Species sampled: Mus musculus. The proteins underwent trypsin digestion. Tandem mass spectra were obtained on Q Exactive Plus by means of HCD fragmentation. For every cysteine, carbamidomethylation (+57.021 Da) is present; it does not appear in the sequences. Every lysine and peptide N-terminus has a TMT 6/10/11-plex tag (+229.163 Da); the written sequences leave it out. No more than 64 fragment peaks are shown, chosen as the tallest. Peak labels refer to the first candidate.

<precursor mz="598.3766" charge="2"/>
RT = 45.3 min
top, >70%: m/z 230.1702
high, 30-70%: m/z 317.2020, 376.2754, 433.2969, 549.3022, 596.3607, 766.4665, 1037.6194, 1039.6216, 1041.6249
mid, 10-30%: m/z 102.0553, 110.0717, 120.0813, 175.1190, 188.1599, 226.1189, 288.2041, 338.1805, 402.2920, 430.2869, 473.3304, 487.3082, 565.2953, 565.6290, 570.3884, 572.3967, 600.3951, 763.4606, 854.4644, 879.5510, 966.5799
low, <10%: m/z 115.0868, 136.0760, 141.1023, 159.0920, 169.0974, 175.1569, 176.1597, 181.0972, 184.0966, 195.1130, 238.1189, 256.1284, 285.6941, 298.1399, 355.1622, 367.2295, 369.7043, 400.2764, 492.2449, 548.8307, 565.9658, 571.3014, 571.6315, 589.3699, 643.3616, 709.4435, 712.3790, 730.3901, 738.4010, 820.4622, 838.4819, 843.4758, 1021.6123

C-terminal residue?
It is lysine (K).

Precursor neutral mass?
It comes to 1194.739 Da, via (m/z − 1.00728) × 2.

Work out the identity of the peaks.
- 376.2754: y1 +K
- 433.2969: y2 +G
- 596.3607: y3 +Y
- 709.4435: y4 +L
- 766.4665: y5 +G
- 879.5510: y6 +L
- 317.2020: b1 +S
- 430.2869: b2 +L
- 487.3082: b3 +G
- 600.3951: b4 +L
- 763.4606: b5 +Y
- 402.2920: a2
- 572.3967: a4
- 589.3699: precursor-H2O^2
- 136.0760: Y immonium
- 230.1702: tag ion

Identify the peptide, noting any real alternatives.
SLGLYGK (0.99)